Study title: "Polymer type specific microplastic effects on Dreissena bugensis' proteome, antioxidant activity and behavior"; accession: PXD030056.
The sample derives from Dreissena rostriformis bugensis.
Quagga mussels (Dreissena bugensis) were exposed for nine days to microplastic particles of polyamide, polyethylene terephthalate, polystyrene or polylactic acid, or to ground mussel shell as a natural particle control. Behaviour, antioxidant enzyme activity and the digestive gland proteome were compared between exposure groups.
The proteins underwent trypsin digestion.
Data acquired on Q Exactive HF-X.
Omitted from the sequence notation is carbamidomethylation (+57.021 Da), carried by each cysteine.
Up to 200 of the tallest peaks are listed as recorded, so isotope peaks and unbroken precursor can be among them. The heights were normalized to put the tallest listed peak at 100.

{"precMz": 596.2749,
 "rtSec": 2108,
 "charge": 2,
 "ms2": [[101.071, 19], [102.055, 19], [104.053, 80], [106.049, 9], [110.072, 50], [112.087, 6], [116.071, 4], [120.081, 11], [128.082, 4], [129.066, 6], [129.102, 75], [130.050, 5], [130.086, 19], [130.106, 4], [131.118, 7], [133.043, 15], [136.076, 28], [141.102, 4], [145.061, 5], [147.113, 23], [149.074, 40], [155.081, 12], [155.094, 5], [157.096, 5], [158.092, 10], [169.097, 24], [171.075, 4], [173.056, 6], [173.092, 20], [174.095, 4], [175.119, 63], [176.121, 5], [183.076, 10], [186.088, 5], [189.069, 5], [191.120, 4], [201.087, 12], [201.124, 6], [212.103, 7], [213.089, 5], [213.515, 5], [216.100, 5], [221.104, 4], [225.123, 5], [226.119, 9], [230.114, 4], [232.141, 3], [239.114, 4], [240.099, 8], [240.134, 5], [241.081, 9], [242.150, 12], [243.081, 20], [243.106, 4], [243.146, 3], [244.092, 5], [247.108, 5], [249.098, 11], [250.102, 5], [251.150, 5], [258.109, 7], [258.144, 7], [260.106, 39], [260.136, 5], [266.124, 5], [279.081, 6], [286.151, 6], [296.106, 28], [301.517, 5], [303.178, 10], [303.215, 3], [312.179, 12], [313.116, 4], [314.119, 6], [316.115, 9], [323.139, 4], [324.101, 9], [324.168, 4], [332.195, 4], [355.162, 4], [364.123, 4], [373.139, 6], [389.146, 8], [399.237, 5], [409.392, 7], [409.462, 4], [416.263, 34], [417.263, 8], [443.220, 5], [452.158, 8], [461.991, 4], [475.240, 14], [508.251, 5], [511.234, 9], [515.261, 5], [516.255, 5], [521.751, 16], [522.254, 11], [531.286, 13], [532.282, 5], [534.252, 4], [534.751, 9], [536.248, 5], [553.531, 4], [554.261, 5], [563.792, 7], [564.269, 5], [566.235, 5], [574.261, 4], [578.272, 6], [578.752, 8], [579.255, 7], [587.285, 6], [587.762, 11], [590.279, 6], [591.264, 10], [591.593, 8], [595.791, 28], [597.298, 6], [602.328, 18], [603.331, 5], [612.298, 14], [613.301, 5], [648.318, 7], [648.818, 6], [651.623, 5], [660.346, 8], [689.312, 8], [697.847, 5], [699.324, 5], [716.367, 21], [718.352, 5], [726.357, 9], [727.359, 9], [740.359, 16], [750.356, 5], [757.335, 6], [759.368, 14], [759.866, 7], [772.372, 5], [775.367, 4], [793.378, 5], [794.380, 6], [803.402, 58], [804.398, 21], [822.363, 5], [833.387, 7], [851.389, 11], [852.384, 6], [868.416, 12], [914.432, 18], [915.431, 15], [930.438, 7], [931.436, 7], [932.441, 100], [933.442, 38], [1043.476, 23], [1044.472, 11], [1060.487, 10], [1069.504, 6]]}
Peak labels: 101.071: Imm-Q | 102.055: Imm-E | 104.053: Imm-M | 112.087: Imm-R-NH3 | 158.092: y(1)-NH3 | 175.119: y(1) | 176.121: y(1) iso1 | 243.081: b(2)-NH3 | 260.106: b(2) | 286.151: y(2)-NH3 | 303.178: y(2) | 389.146: b(3) | 399.237: y(3)-NH3 | 416.263: y(3) | 417.263: y(3) iso1 | 521.751: y(9)-H2O^2 | 522.254: y(9)-H2O^2 iso1 | 531.286: y(4) | 587.762: prec-NH3^2 | 602.328: y(5) | 603.331: y(5) iso1 | 716.367: y(6) | 803.402: y(7) | 804.398: y(7) iso1 | 914.432: y(8)-H2O | 915.431: y(8)-H2O iso1 | 932.441: y(8) | 933.442: y(8) iso1 | 1043.476: y(9)-NH3 | 1044.472: y(9)-NH3 iso1 | 1060.487: y(9)
Peptide matches:
1. MQESNADLQR: 99%
Modifications: none
Molecular formula: C46H78N16O19S
Calculated monoisotopic mass: 1190.5350 Da
Explained intensity: 40%
Neutral mass: 1190.535 Da
Order not fixed by the main ion series: none